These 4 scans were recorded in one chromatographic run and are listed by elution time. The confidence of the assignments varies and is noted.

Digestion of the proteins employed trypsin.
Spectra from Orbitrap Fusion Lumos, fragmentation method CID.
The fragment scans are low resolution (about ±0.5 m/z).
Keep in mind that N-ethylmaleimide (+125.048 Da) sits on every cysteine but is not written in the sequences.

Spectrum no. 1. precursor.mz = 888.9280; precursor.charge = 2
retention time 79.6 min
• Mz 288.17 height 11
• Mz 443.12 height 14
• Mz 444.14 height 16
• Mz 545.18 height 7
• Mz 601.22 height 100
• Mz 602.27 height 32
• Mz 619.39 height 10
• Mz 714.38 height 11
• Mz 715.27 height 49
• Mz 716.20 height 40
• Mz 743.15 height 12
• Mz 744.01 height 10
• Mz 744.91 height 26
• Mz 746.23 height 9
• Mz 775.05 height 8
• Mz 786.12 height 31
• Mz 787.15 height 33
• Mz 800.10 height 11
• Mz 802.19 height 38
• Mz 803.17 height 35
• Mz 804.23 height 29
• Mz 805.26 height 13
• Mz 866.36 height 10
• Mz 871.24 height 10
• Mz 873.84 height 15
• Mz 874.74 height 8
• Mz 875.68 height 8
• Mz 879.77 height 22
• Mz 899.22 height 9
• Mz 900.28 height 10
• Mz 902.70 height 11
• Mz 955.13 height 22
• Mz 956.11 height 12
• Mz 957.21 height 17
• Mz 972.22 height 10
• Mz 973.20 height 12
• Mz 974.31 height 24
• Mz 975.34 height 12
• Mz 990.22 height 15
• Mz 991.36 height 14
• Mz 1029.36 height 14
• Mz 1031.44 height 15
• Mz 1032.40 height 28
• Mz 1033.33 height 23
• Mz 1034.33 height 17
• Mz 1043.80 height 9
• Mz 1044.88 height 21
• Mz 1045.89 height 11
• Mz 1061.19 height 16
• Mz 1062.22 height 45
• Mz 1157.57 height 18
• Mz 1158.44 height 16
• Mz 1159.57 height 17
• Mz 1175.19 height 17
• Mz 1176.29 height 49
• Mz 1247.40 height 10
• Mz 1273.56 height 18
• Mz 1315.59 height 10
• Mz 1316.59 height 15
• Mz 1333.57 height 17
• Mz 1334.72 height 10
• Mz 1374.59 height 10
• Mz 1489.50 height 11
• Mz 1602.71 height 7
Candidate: FENLDEELAN(deam)PTDLR, 65%; alternatively FENLDEELANPTDLR isolated at M+1, 20%
The 1 Da shift has two readings: isotope or deamidation.
Neutral mass: 1775.841 Da
Labelled peaks, taking the likeliest candidate:
• Mz 288.17 height 11 label y_2
• Mz 443.12 height 14 label unassigned
• Mz 444.14 height 16 label unassigned
• Mz 545.18 height 7 label unassigned
• Mz 601.22 height 100 label y_5
• Mz 602.27 height 32 label y_5 isotope
• Mz 619.39 height 10 label b_5
• Mz 714.38 height 11 label unassigned
• Mz 715.27 height 49 label unassigned
• Mz 716.20 height 40 label unassigned
• Mz 743.15 height 12 label unassigned
• Mz 744.01 height 10 label unassigned
• Mz 744.91 height 26 label unassigned
• Mz 746.23 height 9 label unassigned
• Mz 775.05 height 8 label unassigned
• Mz 786.12 height 31 label unassigned
• Mz 787.15 height 33 label y_7
• Mz 800.10 height 11 label unassigned
• Mz 802.19 height 38 label unassigned
• Mz 803.17 height 35 label unassigned
• Mz 804.23 height 29 label unassigned
• Mz 805.26 height 13 label unassigned
• Mz 866.36 height 10 label unassigned
• Mz 871.24 height 10 label unassigned
• Mz 873.84 height 15 label unassigned
• Mz 874.74 height 8 label unassigned
• Mz 875.68 height 8 label unassigned
• Mz 879.77 height 22 label precursor-H2O++
• Mz 899.22 height 9 label unassigned
• Mz 900.28 height 10 label y_8
• Mz 902.70 height 11 label unassigned
• Mz 955.13 height 22 label unassigned
• Mz 956.11 height 12 label unassigned
• Mz 957.21 height 17 label unassigned
• Mz 972.22 height 10 label b_8-H2O
• Mz 973.20 height 12 label b_8-NH3
• Mz 974.31 height 24 label unassigned
• Mz 975.34 height 12 label unassigned
• Mz 990.22 height 15 label b_8
• Mz 991.36 height 14 label unassigned
• Mz 1029.36 height 14 label y_9
• Mz 1031.44 height 15 label unassigned
• Mz 1032.40 height 28 label unassigned
• Mz 1033.33 height 23 label unassigned
• Mz 1034.33 height 17 label unassigned
• Mz 1043.80 height 9 label unassigned
• Mz 1044.88 height 21 label unassigned
• Mz 1045.89 height 11 label unassigned
• Mz 1061.19 height 16 label b_9
• Mz 1062.22 height 45 label unassigned
• Mz 1157.57 height 18 label unassigned
• Mz 1158.44 height 16 label unassigned
• Mz 1159.57 height 17 label unassigned
• Mz 1175.19 height 17 label unassigned
• Mz 1176.29 height 49 label b_10
• Mz 1247.40 height 10 label unassigned
• Mz 1273.56 height 18 label y_11 or b_11
• Mz 1315.59 height 10 label unassigned
• Mz 1316.59 height 15 label unassigned
• Mz 1333.57 height 17 label unassigned
• Mz 1334.72 height 10 label unassigned
• Mz 1374.59 height 10 label b_12
• Mz 1489.50 height 11 label b_13
• Mz 1602.71 height 7 label b_14

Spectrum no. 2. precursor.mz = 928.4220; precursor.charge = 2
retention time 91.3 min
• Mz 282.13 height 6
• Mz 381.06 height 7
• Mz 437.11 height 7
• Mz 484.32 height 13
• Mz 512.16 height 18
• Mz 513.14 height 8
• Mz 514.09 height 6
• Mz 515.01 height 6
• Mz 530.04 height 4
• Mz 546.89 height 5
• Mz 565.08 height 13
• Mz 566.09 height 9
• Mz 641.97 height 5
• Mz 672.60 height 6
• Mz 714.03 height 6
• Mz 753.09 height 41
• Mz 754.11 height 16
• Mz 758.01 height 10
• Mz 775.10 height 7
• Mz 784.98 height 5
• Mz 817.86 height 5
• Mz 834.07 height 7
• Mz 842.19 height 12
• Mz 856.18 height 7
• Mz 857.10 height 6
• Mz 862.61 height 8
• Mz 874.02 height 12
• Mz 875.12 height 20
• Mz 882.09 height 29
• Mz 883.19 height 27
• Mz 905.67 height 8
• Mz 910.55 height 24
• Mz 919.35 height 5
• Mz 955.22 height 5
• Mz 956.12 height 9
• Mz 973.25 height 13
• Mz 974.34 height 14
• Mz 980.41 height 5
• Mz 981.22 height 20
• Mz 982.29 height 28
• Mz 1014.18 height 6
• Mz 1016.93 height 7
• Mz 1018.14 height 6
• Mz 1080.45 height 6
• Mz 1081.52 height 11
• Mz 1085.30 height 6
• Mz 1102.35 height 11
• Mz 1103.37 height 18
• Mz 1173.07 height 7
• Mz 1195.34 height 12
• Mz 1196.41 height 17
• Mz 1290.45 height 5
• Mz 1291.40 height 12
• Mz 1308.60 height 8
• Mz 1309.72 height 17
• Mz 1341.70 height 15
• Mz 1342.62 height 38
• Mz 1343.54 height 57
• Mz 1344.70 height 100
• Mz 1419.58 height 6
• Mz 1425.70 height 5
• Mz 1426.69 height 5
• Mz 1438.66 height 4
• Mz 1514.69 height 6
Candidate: GMQTELDVVEGMQFDR isolated at M+1, 98%
Modified residues: none
Theoretical neutral mass: 1853.8288 Da
Explained intensity: 28%
Neutral mass: 1854.829 Da (M+1 peak)
Residues whose order the peaks leave open: G1-E5, G11-M12, F14-R16
Labelled peaks:
• Mz 282.13 height 6 label unassigned
• Mz 381.06 height 7 label unassigned
• Mz 437.11 height 7 label y_3
• Mz 484.32 height 13 label unassigned
• Mz 512.16 height 18 label unassigned
• Mz 513.14 height 8 label unassigned
• Mz 514.09 height 6 label unassigned
• Mz 515.01 height 6 label unassigned
• Mz 530.04 height 4 label b_5-NH3
• Mz 546.89 height 5 label b_5
• Mz 565.08 height 13 label y_4
• Mz 566.09 height 9 label unassigned
• Mz 641.97 height 5 label b_6-H2O
• Mz 672.60 height 6 label unassigned
• Mz 714.03 height 6 label unassigned
• Mz 753.09 height 41 label y_6
• Mz 754.11 height 16 label y_6 isotope
• Mz 758.01 height 10 label b_7-NH3
• Mz 775.10 height 7 label b_7
• Mz 784.98 height 5 label unassigned
• Mz 817.86 height 5 label unassigned
• Mz 834.07 height 7 label unassigned
• Mz 842.19 height 12 label unassigned
• Mz 856.18 height 7 label b_8-H2O
• Mz 857.10 height 6 label unassigned
• Mz 862.61 height 8 label unassigned
• Mz 874.02 height 12 label unassigned
• Mz 875.12 height 20 label unassigned
• Mz 882.09 height 29 label y_7
• Mz 883.19 height 27 label unassigned
• Mz 905.67 height 8 label unassigned
• Mz 910.55 height 24 label unassigned
• Mz 919.35 height 5 label unassigned
• Mz 955.22 height 5 label b_9-H2O
• Mz 956.12 height 9 label unassigned
• Mz 973.25 height 13 label b_9
• Mz 974.34 height 14 label unassigned
• Mz 980.41 height 5 label unassigned
• Mz 981.22 height 20 label y_8
• Mz 982.29 height 28 label unassigned
• Mz 1014.18 height 6 label unassigned
• Mz 1016.93 height 7 label unassigned
• Mz 1018.14 height 6 label unassigned
• Mz 1080.45 height 6 label y_9
• Mz 1081.52 height 11 label unassigned
• Mz 1085.30 height 6 label b_10-NH3
• Mz 1102.35 height 11 label b_10
• Mz 1103.37 height 18 label unassigned
• Mz 1173.07 height 7 label unassigned
• Mz 1195.34 height 12 label y_10
• Mz 1196.41 height 17 label unassigned
• Mz 1290.45 height 5 label unassigned
• Mz 1291.40 height 12 label y_11-NH3
• Mz 1308.60 height 8 label unassigned
• Mz 1309.72 height 17 label unassigned
• Mz 1341.70 height 15 label unassigned
• Mz 1342.62 height 38 label unassigned
• Mz 1343.54 height 57 label unassigned
• Mz 1344.70 height 100 label unassigned
• Mz 1419.58 height 6 label y_12-H2O
• Mz 1425.70 height 5 label unassigned
• Mz 1426.69 height 5 label unassigned
• Mz 1438.66 height 4 label unassigned
• Mz 1514.69 height 6 label unassigned

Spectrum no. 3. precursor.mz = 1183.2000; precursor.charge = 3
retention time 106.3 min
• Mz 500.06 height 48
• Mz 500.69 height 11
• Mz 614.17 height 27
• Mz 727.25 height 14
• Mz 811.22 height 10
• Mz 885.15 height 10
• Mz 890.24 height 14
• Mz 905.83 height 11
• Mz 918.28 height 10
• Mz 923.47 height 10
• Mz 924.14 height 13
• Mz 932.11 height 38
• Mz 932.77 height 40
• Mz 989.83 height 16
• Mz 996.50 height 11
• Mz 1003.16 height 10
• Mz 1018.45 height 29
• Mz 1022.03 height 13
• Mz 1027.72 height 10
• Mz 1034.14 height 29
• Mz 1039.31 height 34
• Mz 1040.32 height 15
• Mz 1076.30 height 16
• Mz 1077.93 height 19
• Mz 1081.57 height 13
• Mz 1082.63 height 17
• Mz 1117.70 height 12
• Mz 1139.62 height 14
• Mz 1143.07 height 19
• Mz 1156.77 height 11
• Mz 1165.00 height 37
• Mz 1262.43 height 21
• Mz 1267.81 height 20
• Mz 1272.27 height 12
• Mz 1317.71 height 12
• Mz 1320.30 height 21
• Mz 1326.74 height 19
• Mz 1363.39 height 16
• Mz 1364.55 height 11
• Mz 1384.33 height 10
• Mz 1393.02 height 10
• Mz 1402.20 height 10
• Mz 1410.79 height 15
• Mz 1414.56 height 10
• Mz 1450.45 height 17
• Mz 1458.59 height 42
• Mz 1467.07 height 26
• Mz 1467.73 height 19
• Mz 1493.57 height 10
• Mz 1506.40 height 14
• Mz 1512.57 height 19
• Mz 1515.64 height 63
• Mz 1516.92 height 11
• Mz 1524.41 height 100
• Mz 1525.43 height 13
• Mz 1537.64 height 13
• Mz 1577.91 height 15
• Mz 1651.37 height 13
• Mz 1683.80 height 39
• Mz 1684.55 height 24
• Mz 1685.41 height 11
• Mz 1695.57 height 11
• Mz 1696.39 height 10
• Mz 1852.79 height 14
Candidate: IYVDAVINHMCGAGNPAGTSSTCGSYLNPNNR isolated at M+1, 95%
Modified residues: only the fixed ones
Theoretical neutral mass: 3545.5762 Da
Explained intensity: 50%
Neutral mass: 3546.578 Da (M+1 peak)
Residues whose order the peaks leave open: I1-A5, V6-C11, G12-A13, G14-N15, P16-A17, G18-T19, C23-S25, P29-R32
Labelled peaks:
• Mz 500.06 height 48 label y_4
• Mz 500.69 height 11 label unassigned
• Mz 614.17 height 27 label y_5
• Mz 727.25 height 14 label y_6
• Mz 811.22 height 10 label unassigned
• Mz 885.15 height 10 label unassigned
• Mz 890.24 height 14 label y_7
• Mz 905.83 height 11 label unassigned
• Mz 918.28 height 10 label unassigned
• Mz 923.47 height 10 label y_17-H2O++
• Mz 924.14 height 13 label unassigned
• Mz 932.11 height 38 label unassigned
• Mz 932.77 height 40 label y_17++
• Mz 989.83 height 16 label y_18++ or y_27-H2O+++
• Mz 996.50 height 11 label b_19-H2O++
• Mz 1003.16 height 10 label unassigned
• Mz 1018.45 height 29 label unassigned
• Mz 1022.03 height 13 label unassigned
• Mz 1027.72 height 10 label unassigned
• Mz 1034.14 height 29 label unassigned
• Mz 1039.31 height 34 label unassigned
• Mz 1040.32 height 15 label unassigned
• Mz 1076.30 height 16 label unassigned
• Mz 1077.93 height 19 label unassigned
• Mz 1081.57 height 13 label unassigned
• Mz 1082.63 height 17 label unassigned
• Mz 1117.70 height 12 label unassigned
• Mz 1139.62 height 14 label unassigned
• Mz 1143.07 height 19 label b_22++
• Mz 1156.77 height 11 label unassigned
• Mz 1165.00 height 37 label unassigned
• Mz 1262.43 height 21 label y_10
• Mz 1267.81 height 20 label unassigned
• Mz 1272.27 height 12 label unassigned
• Mz 1317.71 height 12 label unassigned
• Mz 1320.30 height 21 label unassigned
• Mz 1326.74 height 19 label unassigned
• Mz 1363.39 height 16 label y_11
• Mz 1364.55 height 11 label y_11 isotope
• Mz 1384.33 height 10 label b_11
• Mz 1393.02 height 10 label unassigned
• Mz 1402.20 height 10 label unassigned
• Mz 1410.79 height 15 label b_26++
• Mz 1414.56 height 10 label unassigned
• Mz 1450.45 height 17 label y_12
• Mz 1458.59 height 42 label b_27-NH3++ or b_27-H2O++
• Mz 1467.07 height 26 label b_27++
• Mz 1467.73 height 19 label unassigned
• Mz 1493.57 height 10 label y_27++
• Mz 1506.40 height 14 label unassigned
• Mz 1512.57 height 19 label b_13
• Mz 1515.64 height 63 label b_28-NH3++ or b_28-H2O++
• Mz 1516.92 height 11 label unassigned
• Mz 1524.41 height 100 label b_28++
• Mz 1525.43 height 13 label unassigned
• Mz 1537.64 height 13 label y_13
• Mz 1577.91 height 15 label unassigned
• Mz 1651.37 height 13 label unassigned
• Mz 1683.80 height 39 label b_15
• Mz 1684.55 height 24 label unassigned
• Mz 1685.41 height 11 label unassigned
• Mz 1695.57 height 11 label y_15
• Mz 1696.39 height 10 label y_15 isotope
• Mz 1852.79 height 14 label unassigned

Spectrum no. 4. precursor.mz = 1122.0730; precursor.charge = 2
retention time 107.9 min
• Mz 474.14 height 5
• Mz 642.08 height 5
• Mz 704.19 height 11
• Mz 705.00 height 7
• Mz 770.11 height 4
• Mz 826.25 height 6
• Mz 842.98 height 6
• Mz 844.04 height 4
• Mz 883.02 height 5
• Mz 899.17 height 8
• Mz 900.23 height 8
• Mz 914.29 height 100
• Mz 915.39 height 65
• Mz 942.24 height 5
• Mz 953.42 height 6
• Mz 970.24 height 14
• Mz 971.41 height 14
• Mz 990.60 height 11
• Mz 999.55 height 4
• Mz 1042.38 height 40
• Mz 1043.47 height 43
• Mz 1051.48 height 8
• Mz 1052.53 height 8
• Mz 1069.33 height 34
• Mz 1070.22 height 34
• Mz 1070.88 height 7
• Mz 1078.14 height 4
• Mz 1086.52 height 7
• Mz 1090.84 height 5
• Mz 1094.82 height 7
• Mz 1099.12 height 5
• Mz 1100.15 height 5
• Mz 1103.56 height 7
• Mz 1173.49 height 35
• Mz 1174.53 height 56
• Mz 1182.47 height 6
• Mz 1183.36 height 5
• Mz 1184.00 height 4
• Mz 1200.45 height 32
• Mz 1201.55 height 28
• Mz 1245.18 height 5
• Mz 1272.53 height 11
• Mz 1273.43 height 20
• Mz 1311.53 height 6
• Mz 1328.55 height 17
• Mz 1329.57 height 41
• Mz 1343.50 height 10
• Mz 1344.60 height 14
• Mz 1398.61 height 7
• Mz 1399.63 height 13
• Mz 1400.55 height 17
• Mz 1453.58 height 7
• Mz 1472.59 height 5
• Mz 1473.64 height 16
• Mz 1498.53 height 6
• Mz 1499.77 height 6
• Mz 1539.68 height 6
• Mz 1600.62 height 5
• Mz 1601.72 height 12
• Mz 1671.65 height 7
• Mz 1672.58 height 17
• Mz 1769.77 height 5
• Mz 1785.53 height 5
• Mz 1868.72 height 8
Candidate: TDIQIAQEAVMQ(deam)PITEVAER, 85%; alternatively TDIQIAQEAVMQPITEVAER isolated at M+1, 5%
The 1 Da shift has two readings: isotope or deamidation.
Modified residues: deamidation on Q12
Theoretical neutral mass: 2242.1151 Da
Explained intensity: 63%
Neutral mass: 2242.131 Da
Residues whose order the peaks leave open: T1-I5, P13-I14, T15-E16, A18-R20
Labelled peaks, taking the likeliest candidate:
• Mz 474.14 height 5 label y_4
• Mz 642.08 height 5 label b_6
• Mz 704.19 height 11 label y_6
• Mz 705.00 height 7 label unassigned
• Mz 770.11 height 4 label b_7
• Mz 826.25 height 6 label unassigned
• Mz 842.98 height 6 label unassigned
• Mz 844.04 height 4 label unassigned
• Mz 883.02 height 5 label unassigned
• Mz 899.17 height 8 label b_8
• Mz 900.23 height 8 label unassigned
• Mz 914.29 height 100 label y_8
• Mz 915.39 height 65 label y_8 isotope
• Mz 942.24 height 5 label a_9
• Mz 953.42 height 6 label b_9-NH3
• Mz 970.24 height 14 label b_9
• Mz 971.41 height 14 label unassigned
• Mz 990.60 height 11 label unassigned
• Mz 999.55 height 4 label unassigned
• Mz 1042.38 height 40 label unassigned
• Mz 1043.47 height 43 label y_9
• Mz 1051.48 height 8 label b_10-H2O
• Mz 1052.53 height 8 label b_10-NH3
• Mz 1069.33 height 34 label b_10
• Mz 1070.22 height 34 label unassigned
• Mz 1070.88 height 7 label unassigned
• Mz 1078.14 height 4 label unassigned
• Mz 1086.52 height 7 label unassigned
• Mz 1090.84 height 5 label unassigned
• Mz 1094.82 height 7 label unassigned
• Mz 1099.12 height 5 label unassigned
• Mz 1100.15 height 5 label unassigned
• Mz 1103.56 height 7 label unassigned
• Mz 1173.49 height 35 label unassigned
• Mz 1174.53 height 56 label y_10
• Mz 1182.47 height 6 label b_11-H2O
• Mz 1183.36 height 5 label unassigned
• Mz 1184.00 height 4 label unassigned
• Mz 1200.45 height 32 label b_11
• Mz 1201.55 height 28 label b_11 isotope
• Mz 1245.18 height 5 label unassigned
• Mz 1272.53 height 11 label unassigned
• Mz 1273.43 height 20 label y_11
• Mz 1311.53 height 6 label b_12-H2O
• Mz 1328.55 height 17 label unassigned
• Mz 1329.57 height 41 label b_12
• Mz 1343.50 height 10 label unassigned
• Mz 1344.60 height 14 label y_12
• Mz 1398.61 height 7 label a_13
• Mz 1399.63 height 13 label unassigned
• Mz 1400.55 height 17 label unassigned
• Mz 1453.58 height 7 label unassigned
• Mz 1472.59 height 5 label unassigned
• Mz 1473.64 height 16 label y_13
• Mz 1498.53 height 6 label unassigned
• Mz 1499.77 height 6 label unassigned
• Mz 1539.68 height 6 label b_14
• Mz 1600.62 height 5 label unassigned
• Mz 1601.72 height 12 label y_14
• Mz 1671.65 height 7 label unassigned
• Mz 1672.58 height 17 label y_15
• Mz 1769.77 height 5 label b_16
• Mz 1785.53 height 5 label unassigned
• Mz 1868.72 height 8 label b_17